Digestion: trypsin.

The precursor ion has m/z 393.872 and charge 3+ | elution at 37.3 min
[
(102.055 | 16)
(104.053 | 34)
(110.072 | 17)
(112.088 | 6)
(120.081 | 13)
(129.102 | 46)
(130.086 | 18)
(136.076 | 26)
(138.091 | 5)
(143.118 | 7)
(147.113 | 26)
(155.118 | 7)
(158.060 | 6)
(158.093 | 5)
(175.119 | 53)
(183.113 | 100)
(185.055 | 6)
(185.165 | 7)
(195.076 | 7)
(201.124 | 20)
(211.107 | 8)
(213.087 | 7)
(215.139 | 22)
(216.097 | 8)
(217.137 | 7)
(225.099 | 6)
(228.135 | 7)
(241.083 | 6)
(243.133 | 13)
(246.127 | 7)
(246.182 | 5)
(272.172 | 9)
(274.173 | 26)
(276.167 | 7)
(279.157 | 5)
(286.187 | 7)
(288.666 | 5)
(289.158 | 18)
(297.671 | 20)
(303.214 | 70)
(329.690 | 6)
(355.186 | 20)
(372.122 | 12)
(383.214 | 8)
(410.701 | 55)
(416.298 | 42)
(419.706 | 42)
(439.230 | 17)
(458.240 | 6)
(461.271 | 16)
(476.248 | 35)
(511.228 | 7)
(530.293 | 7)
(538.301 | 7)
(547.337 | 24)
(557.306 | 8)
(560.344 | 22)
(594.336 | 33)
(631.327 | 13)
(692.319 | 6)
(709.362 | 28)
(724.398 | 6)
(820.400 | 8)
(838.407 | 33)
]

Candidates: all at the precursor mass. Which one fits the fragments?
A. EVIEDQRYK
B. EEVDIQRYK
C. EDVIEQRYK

Chosen: A (EVIEDQRYK).

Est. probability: 98%
Annotation: 147.113 y1; 594.336 y4; 297.671 y4(2+); 709.362 y5; 355.186 y5(2+); 838.407 y6; 419.706 y6(2+); 476.248 y7(2+); 129.102 y1-H2O; 130.086 y1-NH3; 289.158 y4-NH3(2+); 820.400 y6-H2O; 410.701 y6-H2O(2+); 211.107 b2-H2O; 102.055 a1; 201.124 a2; 112.088 Imm-R-NH3; 136.076 Imm-Y